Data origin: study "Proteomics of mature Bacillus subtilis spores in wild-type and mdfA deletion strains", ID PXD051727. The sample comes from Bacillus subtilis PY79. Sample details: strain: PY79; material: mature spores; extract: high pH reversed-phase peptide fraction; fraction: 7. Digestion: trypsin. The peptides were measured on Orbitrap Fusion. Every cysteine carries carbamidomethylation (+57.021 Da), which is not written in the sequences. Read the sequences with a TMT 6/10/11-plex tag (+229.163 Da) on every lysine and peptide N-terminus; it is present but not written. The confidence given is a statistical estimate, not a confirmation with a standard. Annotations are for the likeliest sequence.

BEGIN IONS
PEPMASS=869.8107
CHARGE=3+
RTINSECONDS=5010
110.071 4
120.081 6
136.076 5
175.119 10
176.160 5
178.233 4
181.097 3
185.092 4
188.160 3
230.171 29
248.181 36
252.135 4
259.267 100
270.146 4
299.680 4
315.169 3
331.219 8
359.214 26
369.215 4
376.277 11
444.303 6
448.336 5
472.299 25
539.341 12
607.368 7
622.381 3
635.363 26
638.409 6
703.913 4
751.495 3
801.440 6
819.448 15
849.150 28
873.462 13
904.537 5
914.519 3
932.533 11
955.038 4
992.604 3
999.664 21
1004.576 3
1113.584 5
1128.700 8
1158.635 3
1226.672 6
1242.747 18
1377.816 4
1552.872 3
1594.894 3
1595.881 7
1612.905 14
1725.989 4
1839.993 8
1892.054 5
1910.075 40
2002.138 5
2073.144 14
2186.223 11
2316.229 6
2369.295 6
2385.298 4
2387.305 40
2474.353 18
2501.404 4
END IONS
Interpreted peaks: imm(F) = 120.081, imm(Y) = 136.076, y1 = 175.119, cleaved tag = 230.171, internal-PTA-H2O = 252.135, internal-PTA = 270.146, a1 = 331.219, b1 = 359.214, internal-PTAV = 369.215, a2 = 444.303, b2 = 472.299, a3 = 607.368, b3 = 635.363, b5-H2O = 801.440, b5 = 819.448, y8-CH4SO = 873.462, a6 = 904.537, b6-H2O = 914.519, b6 = 932.533
First choice: ELYPSIPTAVITRPNFGM[Oxidation]LSR
Assignment confidence: high, 90%
Calculated monoisotopic mass: 2606.4093 Da | Mass error: +0.4 ppm | Matched intensity: 30% | Cleavages seen: 6 of 20 | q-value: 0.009 | Organism: Bacillus subtilis | Residues whose order the peaks leave open: P4-S5, P7-S20